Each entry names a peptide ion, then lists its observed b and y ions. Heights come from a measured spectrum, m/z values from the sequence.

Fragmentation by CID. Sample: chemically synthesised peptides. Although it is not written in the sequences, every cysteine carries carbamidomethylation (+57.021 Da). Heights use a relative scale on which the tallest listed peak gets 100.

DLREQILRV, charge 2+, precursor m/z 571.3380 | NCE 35
229.118 [1] b2+
274.187 [1] y2+
321.664 [1] b5++
378.206 [1] b6++
379.232 [1] y6++
385.219 [1] b3+
387.271 [1] y3+
434.748 [1] b7++
457.283 [2] y7++
500.355 [1] y4+
512.799 [3] b8++
513.825 [100] y8++
514.262 [100] b4+
628.414 [3] y5+
642.321 [1] b5+
755.405 [2] b6+
757.457 [3] y6+
868.489 [2] b7+
913.558 [1] y7+
1024.590 [1] b8+
1026.642 [1] y8+

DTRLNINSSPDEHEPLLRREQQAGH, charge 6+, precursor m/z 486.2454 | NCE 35
156.077 [6] y1+
187.095 [2] b3++
213.098 [8] y2+
217.082 [6] b2+
243.637 [3] b4++
284.135 [3] y3+
300.659 [19] b5++
335.151 [22] y6++
357.201 [48] b6++
365.532 [1] y9+++
373.183 [39] b3+
403.227 [2] y10+++
412.194 [2] y4+
413.202 [1] y7++
478.592 [28] y12+++
486.267 [1] b4+
491.252 [1] y8++
493.899 [2] b13+++
501.254 [43] b9++
524.278 [20] y13+++
536.913 [51] b14+++
540.253 [100] y5+
549.781 [5] b10++
567.292 [25] y14+++
600.310 [80] b5+
604.336 [5] y10++
605.635 [16] y15+++
606.959 [9] b16+++
607.294 [9] b11++
637.986 [29] y16+++
644.653 [3] b17+++
652.863 [3] y11++
666.996 [34] y17+++
669.295 [1] y6+
696.007 [17] y18+++
713.394 [24] b6+
717.384 [3] y12++
734.021 [7] y19+++
740.345 [1] b13++
785.914 [1] y13++
809.730 [1] y21+++
825.396 [1] y7+
827.437 [2] b7+
834.421 [1] b21+++
847.425 [1] y22+++
850.435 [1] y14++
853.392 [1] b15++
877.107 [1] b22+++
899.459 [1] y23+++
900.786 [1] b23+++
907.948 [1] y15++
914.469 [1] b8+
919.794 [1] b24+++
933.141 [1] y24+++
956.475 [1] y16++
966.477 [1] b17++
1001.501 [3] b9+
1043.507 [1] y18++
1044.527 [1] b18++
1094.581 [1] y9+
1122.578 [1] b19++

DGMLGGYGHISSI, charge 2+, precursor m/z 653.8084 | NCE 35
219.134 [7] y2+
304.096 [32] b3+
306.166 [4] y3+
307.169 [1] y6++
417.180 [14] b4+
417.211 [14] y8++
419.250 [2] y4+
474.202 [9] b5+
501.229 [3] b10++
502.264 [12] y10++
531.223 [10] b6+
544.745 [5] b11++
556.309 [7] y5+
567.784 [8] y11++
588.261 [32] b12++
596.295 [18] y12++
613.330 [26] y6+
694.286 [10] b7+
751.308 [3] b8+
776.394 [14] y7+
833.415 [28] y8+
888.367 [8] b9+
890.437 [100] y9+
1001.451 [15] b10+
1003.521 [30] y10+
1088.483 [26] b11+
1134.561 [1] y11+
1175.515 [5] b12+

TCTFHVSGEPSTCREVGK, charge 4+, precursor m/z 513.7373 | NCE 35
147.113 [1] y1+
204.134 [1] y2+
250.131 [1] y6+++
262.086 [6] b2+
303.203 [2] y3+
312.824 [1] y8+++
324.134 [6] b5++
345.175 [2] y9+++
363.133 [2] b3+
373.668 [6] b6++
388.189 [1] y10+++
407.196 [1] y11+++
417.184 [2] b7++
425.216 [1] y7++
436.207 [2] y12+++
445.695 [1] b8++
468.732 [2] y8++
469.230 [6] y13+++
517.258 [4] y9++
563.939 [10] y15+++
581.780 [1] y10++
583.915 [2] b15+++
588.346 [1] y5+
597.621 [100] y16+++
602.259 [2] b11++
610.290 [11] y11++
616.938 [2] b16+++
635.945 [1] b17+++
647.261 [9] b5+
650.965 [25] y17+++
653.806 [38] y12++
703.341 [14] y13++
732.798 [1] b13++
746.329 [1] b6+
748.377 [1] y6+
810.848 [1] b14++
833.361 [1] b7+
849.425 [1] y7+
875.370 [1] b15++
890.383 [1] b8+
924.904 [1] b16++
936.457 [1] y8+
1019.425 [1] b9+
1033.510 [1] y9+

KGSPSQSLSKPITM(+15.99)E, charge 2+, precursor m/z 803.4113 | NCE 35
273.156 [3] b3+
295.096 [7] y2+
336.669 [1] b7++
370.208 [1] b4+
393.211 [1] b8++
396.144 [19] y3+
411.207 [1] y7++
436.727 [1] b9++
457.241 [2] b5+
509.228 [4] y4+
511.265 [1] y9++
549.301 [1] b11++
575.295 [1] y10++
585.299 [9] b6+
605.843 [5] b12++
606.280 [78] y5+
618.811 [2] y11++
656.367 [21] b13++
667.337 [8] y12++
672.331 [8] b7+
710.853 [3] y13++
729.885 [22] b14++
734.375 [13] y6+
739.364 [25] y14++
785.415 [53] b8+
821.407 [17] y7+
872.447 [23] b9+
934.491 [6] y8+
1000.542 [100] b10+
1021.523 [13] y9+
1097.595 [1] b11+
1149.582 [3] y10+
1210.679 [35] b12+
1236.614 [1] y11+
1311.727 [7] b13+
1333.667 [9] y12+
1420.699 [1] y13+
1458.762 [1] b14+
1477.720 [5] y14+

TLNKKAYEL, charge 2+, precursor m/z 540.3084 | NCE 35
215.139 [27] b2+
229.142 [1] b4++
261.145 [5] y2+
293.190 [15] b5++
312.174 [1] y5++
328.708 [1] b6++
329.182 [4] b3+
410.240 [6] b7++
424.208 [15] y3+
433.243 [100] y7++
457.277 [15] b4+
474.761 [38] b8++
489.785 [29] y8++
495.245 [7] y4+
585.372 [10] b5+
623.340 [29] y5+
656.409 [18] b6+
751.435 [23] y6+
819.472 [33] b7+
865.478 [86] y7+
948.515 [7] b8+
978.562 [1] y8+

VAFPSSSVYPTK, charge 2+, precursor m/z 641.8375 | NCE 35
248.160 [1] y2+
318.181 [10] b3+
345.213 [9] y3+
347.692 [1] y6++
391.208 [1] y7++
415.234 [1] b4+
434.724 [1] y8++
483.251 [31] y9++
502.266 [1] b5+
508.277 [6] y4+
556.785 [100] y10++
589.298 [1] b6+
592.303 [1] y11++
607.345 [1] y5+
676.330 [1] b7+
694.377 [2] y6+
775.398 [3] b8+
781.409 [2] y7+
868.441 [4] y8+
938.462 [8] b9+
965.494 [61] y9+
1035.515 [1] b10+
1112.562 [7] y10+
1136.562 [1] b11+
1183.599 [1] y11+

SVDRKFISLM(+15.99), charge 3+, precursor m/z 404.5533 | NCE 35
166.053 [32] y1+
187.108 [12] b2+
229.622 [1] b4++
279.137 [3] y2+
293.669 [1] b5++
302.135 [6] b3+
366.169 [9] y3+
367.203 [5] b6++
377.712 [17] y6++
423.745 [23] b7++
455.763 [9] y7++
458.236 [4] b4+
467.261 [6] b8++
479.253 [2] y4+
513.276 [68] y8++
523.803 [100] b9++
562.810 [3] y9++
586.331 [1] b5+
626.322 [1] y5+
733.399 [1] b6+
846.483 [2] b7+
933.515 [1] b8+

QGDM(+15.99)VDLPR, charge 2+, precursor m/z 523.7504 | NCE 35
175.119 [7] y1+
186.087 [1] b2+
272.172 [100] y2+
301.114 [1] b3+
373.697 [4] y6++
385.256 [60] y3+
431.210 [56] y7++
448.150 [3] b4+
500.283 [80] y4+
547.218 [3] b5+
599.351 [27] y5+
662.245 [17] b6+
746.387 [4] y6+
775.329 [8] b7+
861.413 [7] y7+
872.382 [1] b8+
918.435 [3] y8+

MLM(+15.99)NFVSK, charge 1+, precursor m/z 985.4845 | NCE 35
333.213 [5] y3+
392.167 [7] b3+
506.210 [27] b4+
594.325 [53] y5+
653.279 [89] b5+
741.360 [83] y6+
752.347 [100] b6+
839.379 [61] b7+
854.444 [27] y7+

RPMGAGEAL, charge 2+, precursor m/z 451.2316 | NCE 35
132.102 [4] y1+
203.139 [17] y2+
254.161 [8] b2+
257.134 [1] b5++
332.182 [3] y3+
350.166 [10] b7++
385.684 [100] b8++
389.203 [4] y4+
442.223 [73] b4+
460.240 [1] y5+
513.260 [7] b5+
517.262 [3] y6+
570.282 [3] b6+
648.302 [6] y7+
699.324 [35] b7+
745.355 [15] y8+
770.361 [51] b8+

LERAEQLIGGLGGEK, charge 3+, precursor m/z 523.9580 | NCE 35
167.092 [1] y3++
200.121 [1] b3++
243.134 [1] b2+
252.145 [1] y5++
276.155 [1] y2+
280.656 [1] y6++
300.161 [1] b5++
309.166 [1] y7++
333.177 [2] y3+
364.190 [5] b6++
365.708 [15] y8++
390.198 [7] y4+
399.235 [1] b3+
420.732 [38] b7++
422.250 [4] y9++
470.272 [1] b4+
477.274 [90] b8++
486.280 [2] y10++
503.282 [2] y5+
505.785 [17] b9++
534.296 [3] b10++
550.801 [1] y11++
560.304 [17] y6+
586.320 [1] y12++
590.838 [7] b11++
599.315 [3] b5+
617.325 [100] y7+
619.349 [3] b12++
647.859 [1] b13++
664.370 [2] y13++
712.381 [3] b14++
727.373 [8] b6+
730.409 [19] y8+
840.457 [26] b7+
843.493 [3] y9+
953.541 [1] b8+
971.552 [1] y10+
1010.563 [1] b9+
1067.584 [1] b10+
1180.668 [1] b11+

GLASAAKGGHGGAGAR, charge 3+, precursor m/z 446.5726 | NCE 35
171.113 [31] b2+
175.119 [2] y1+
187.611 [1] y4++
216.122 [1] y5++
242.150 [13] b3+
244.632 [1] y6++
246.156 [1] y2+
303.178 [4] y3+
313.162 [9] y7++
329.182 [8] b4+
341.673 [2] y8++
357.201 [1] b9++
370.183 [23] y9++
374.215 [4] y4+
400.219 [5] b5+
425.730 [22] b10++
431.236 [16] y5+
454.241 [7] b11++
469.749 [54] y11++
471.256 [4] b6+
482.752 [1] b12++
488.258 [47] y6+
505.268 [100] y12++
518.270 [2] b13++
546.781 [1] b14++
582.299 [3] b15++
599.351 [1] b7+
625.316 [2] y7+
640.845 [1] y15++
656.373 [1] b8+
682.338 [3] y8+
713.394 [3] b9+
739.359 [16] y9+
850.453 [1] b10+
867.454 [1] y10+
907.474 [1] b11+
938.492 [1] y11+
964.496 [1] b12+
1009.529 [1] y12+